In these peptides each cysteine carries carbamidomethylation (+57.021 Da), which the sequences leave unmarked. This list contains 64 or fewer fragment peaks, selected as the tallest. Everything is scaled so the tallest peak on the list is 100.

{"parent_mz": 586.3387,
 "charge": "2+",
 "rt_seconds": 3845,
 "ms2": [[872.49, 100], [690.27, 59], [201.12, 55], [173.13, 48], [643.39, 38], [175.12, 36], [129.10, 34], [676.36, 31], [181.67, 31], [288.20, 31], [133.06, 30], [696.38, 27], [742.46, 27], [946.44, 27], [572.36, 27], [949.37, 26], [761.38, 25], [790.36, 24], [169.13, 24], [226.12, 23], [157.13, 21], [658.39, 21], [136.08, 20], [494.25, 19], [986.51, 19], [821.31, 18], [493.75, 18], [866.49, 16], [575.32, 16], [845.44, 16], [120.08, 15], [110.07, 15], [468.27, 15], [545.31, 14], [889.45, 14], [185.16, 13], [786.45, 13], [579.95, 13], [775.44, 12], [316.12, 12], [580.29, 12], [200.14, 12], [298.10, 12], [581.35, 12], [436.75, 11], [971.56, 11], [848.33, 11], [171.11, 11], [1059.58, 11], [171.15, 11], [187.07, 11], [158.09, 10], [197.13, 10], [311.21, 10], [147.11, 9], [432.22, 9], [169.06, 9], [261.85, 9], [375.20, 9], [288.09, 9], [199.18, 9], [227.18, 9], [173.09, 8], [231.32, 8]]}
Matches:
#1 TVVPVTATDIR 0.99
Molecular formula: C51H90N14O17
Theoretical neutral mass: 1170.6608 Da
Matched intensity: 28%
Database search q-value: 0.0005
Taxon: Mycobacterium tuberculosis
Assigned peaks: 158.09 -> y1-NH3+, 173.13 -> a2+, 175.12 -> y1+, 201.12 -> b2+, 288.20 -> y2+, 436.75 -> y8++, 575.32 -> y5+, 676.36 -> y6+, 775.44 -> y7+, 872.49 -> y8+, 971.56 -> y9+
Probable second peptide in the scan: RTSDDDMAGLDLGHVR (3+, m/z 586.61): 468.27 -> y4+, 581.35 -> y5+, 690.27 -> b6+, 696.38 -> y6+, 821.31 -> b7+, 866.49 -> y8+, 949.37 -> b9+

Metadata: Sample organism: Mycobacterium tuberculosis H37Rv. Digested with trypsin. Data were collected on Orbitrap Eclipse.